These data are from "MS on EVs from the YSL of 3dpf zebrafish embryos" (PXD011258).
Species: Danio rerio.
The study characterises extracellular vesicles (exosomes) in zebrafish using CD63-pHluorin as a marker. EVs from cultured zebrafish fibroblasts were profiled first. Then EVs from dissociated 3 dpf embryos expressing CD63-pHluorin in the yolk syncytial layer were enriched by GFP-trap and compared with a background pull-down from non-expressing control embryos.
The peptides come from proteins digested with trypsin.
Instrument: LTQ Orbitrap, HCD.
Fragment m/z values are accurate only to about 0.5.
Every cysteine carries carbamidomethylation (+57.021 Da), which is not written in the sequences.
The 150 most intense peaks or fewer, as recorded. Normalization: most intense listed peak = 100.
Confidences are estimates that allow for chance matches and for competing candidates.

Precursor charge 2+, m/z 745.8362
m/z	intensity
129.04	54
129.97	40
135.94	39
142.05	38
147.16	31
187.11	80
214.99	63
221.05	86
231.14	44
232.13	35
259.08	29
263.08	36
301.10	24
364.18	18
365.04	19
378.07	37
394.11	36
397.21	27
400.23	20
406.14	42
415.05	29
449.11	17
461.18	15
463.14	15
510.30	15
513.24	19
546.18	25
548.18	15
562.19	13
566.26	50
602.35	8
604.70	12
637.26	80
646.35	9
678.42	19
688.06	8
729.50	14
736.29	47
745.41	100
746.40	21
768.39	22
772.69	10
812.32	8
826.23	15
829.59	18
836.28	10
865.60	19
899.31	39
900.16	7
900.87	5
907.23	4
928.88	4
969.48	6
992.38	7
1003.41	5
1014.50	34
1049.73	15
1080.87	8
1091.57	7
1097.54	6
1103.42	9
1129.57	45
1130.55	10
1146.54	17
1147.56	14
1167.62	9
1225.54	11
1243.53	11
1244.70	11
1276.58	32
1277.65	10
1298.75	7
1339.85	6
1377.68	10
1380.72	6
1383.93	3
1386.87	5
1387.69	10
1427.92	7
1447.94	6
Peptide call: ITFDDYVACCVK, probability 99%
Mods: only the fixed ones
Calculated monoisotopic mass: 1489.6581 Da
Precursor error: -0.2 ppm
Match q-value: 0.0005
Protein match: Sorcin (sri, F1R4I7)
Neutral mass: 1489.658 Da
Ion assignments: 129.04 [y(1)-H2O]; 135.94 [imm(Y)]; 147.16 [y(1)]; 187.11 [a(2)]; 214.99 [b(2)]; 406.14 [y(3)]; 449.11 [a(4)]; 548.18 [y(4)-H2O]; 566.26 [y(4)]; 637.26 [y(5)]; 736.29 [y(6)]; 836.28 [b(7)-H2O]; 899.31 [y(7)]; 900.16 [y(7)+i]; 907.23 [b(8)-H2O]; 1014.50 [y(8)]; 1129.57 [y(9)]; 1130.55 [y(9)+i]; 1276.58 [y(10)]; 1277.65 [y(10)+i]; 1377.68 [y(11)]